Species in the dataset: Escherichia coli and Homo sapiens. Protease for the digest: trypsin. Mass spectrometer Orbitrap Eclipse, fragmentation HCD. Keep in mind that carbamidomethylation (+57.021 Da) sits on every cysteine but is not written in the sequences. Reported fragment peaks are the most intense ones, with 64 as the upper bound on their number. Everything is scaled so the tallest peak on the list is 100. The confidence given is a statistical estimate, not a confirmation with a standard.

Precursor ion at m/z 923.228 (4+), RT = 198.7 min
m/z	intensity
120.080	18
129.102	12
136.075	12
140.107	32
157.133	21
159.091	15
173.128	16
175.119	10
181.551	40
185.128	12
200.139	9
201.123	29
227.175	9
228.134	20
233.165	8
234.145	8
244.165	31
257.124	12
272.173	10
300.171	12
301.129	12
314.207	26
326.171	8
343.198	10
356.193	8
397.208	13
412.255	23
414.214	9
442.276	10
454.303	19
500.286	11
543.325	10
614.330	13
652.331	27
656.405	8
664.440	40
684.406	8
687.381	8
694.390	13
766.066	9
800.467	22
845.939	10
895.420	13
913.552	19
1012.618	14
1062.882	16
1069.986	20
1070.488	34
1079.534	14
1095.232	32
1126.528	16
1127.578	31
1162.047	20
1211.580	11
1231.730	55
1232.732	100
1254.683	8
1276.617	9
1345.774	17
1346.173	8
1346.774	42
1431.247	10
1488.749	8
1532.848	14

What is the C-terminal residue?
The residue is lysine (K).

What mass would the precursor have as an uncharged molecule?
3688.883 Da, from (m/z − 1.00728) × 4.

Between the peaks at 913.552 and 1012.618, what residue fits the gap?
Taking the difference yields 99.066, in agreement with valine (V), residue mass 99.068.

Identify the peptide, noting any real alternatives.
NLK[Propionyl]FQLLVQQVALGTMMHCQTLK[Propionyl]DQPSAYSK
Certainty: high

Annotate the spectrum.
234.145 is y2 +SK; 397.208 is y3 +Y; 652.331 is y6 +PSA; 895.420 is y8 +DQ; 1079.534 is y9 +K[Propionyl]; 1069.986 is y18++; 1126.528 is y19++ +L; 1162.047 is y20++ +A; 1211.580 is y21++ +V; 228.134 is b2 +NL; 412.255 is b3 +K[Propionyl]; 687.381 is b5 +FQ; 800.467 is b6 +L; 913.552 is b7 +L; 1012.618 is b8 +V; 684.406 is b11++ +QQV; 129.102 is y1-H2O; 200.139 is a2; 343.198 is QTL internal; 356.193 is VQQ internal; 454.303 is QLLV internal; 120.080 is immonium F; 136.075 is immonium Y; 1070.488 is y18++ isotope

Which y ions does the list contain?
y2, y3, y6, y8, y9, y18, y19, y20 and y21.